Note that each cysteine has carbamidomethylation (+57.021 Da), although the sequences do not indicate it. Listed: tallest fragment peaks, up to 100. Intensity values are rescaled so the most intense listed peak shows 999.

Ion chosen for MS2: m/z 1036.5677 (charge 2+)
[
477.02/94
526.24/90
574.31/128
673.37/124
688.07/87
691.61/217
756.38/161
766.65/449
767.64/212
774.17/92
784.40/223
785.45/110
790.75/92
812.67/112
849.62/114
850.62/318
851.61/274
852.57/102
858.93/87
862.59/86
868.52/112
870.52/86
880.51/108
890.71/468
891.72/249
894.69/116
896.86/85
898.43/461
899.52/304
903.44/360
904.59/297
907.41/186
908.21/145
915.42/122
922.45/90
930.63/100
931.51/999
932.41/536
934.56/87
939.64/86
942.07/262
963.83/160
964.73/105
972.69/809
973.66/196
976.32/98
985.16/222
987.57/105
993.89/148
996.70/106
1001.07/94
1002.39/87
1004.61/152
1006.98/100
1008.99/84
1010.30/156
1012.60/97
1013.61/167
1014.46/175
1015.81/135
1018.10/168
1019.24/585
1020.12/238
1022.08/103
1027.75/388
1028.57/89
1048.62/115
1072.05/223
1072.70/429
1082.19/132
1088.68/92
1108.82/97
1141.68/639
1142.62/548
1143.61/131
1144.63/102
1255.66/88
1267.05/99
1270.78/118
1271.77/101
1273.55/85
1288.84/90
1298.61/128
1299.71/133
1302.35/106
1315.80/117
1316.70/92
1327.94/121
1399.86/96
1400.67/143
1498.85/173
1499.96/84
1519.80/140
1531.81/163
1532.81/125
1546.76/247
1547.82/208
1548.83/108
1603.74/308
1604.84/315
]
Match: RGSSVSPLFPGGGVTFGPKPK
Reliability: 0.99
Modifications: none
Chemical formula: C95H150N26O26
Theoretical neutral mass: 2071.1215 Da
Bond coverage: 8 of 20
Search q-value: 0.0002
From protein: Large ribosomal subunit protein uL4c (CHLRE_11g479500v5, Q84U22)
Organism: Chlamydomonas reinhardtii
Labelled peaks: y5 at 526.24; b6 at 574.31; y6 at 673.37; a8 or y7-H2O at 756.38; b8 at 784.40; b8 isotope at 785.45; a9 at 903.44; b9 at 931.51; b9 isotope at 932.41; y10 at 987.57; precursor-H2O++ at 1027.75; y12 at 1141.68; b14 at 1298.61; y15 at 1498.85; y15 isotope at 1499.96; b16 at 1546.76; b16 isotope at 1547.82; b17 at 1603.74; b17 isotope at 1604.84

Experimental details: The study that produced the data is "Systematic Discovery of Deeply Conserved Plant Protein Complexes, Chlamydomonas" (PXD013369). Sample: Chlamydomonas reinhardtii. The sample: run type: fraction series; strain: UTEX 2337 (cell wall-less); material: whole cells; extract: nuclear extract (CelLytic PN kit); method: size exclusion fractionation (BioSep-SEC-s4000), Orbitrap Fusion; fraction: 14. The peptides come from proteins digested with trypsin. Expect fragment mass errors of up to 0.5 m/z.